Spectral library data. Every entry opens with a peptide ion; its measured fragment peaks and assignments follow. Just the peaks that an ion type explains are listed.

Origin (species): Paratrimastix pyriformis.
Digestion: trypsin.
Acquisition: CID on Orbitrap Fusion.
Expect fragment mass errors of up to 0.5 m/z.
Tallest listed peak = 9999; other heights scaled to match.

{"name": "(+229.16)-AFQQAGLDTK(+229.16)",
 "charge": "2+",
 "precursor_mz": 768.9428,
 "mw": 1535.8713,
 "mz": [1236.8, 1161.7, 1089.7, 1071.5, 1061.4, 1060.5, 1043.6, 1042.5, 945.7, 944.6, 833.5, 832.4, 775.4, 762.4, 760.3, 757.3, 704.4, 676.5, 593.1, 592.2, 576.2, 478.3, 477.3, 448.3, 420.4, 376.3, 301.2, 273.3],
 "ab": [1507, 1110, 519, 275, 1446, 9164, 779, 310, 1426, 573, 2749, 1223, 811, 2237, 8637, 4853, 3088, 927, 535, 1084, 1278, 726, 9999, 936, 330, 810, 978, 459],
 "annotation": ["y9", "b9", "y8", "y8-H2O", "b8 isotope", "b8", "b8-NH3", "b8-H2O", "b7", "y7-NH3", "y6", "b6", "b5", "y5", "parent-H2O^2", "b5-H2O", "b4", "a4", "y3 isotope", "y3", "b3", "y2 isotope", "y2", "b2", "a2", "y1", "b1", "a1"]}
Conf.: very high, 99%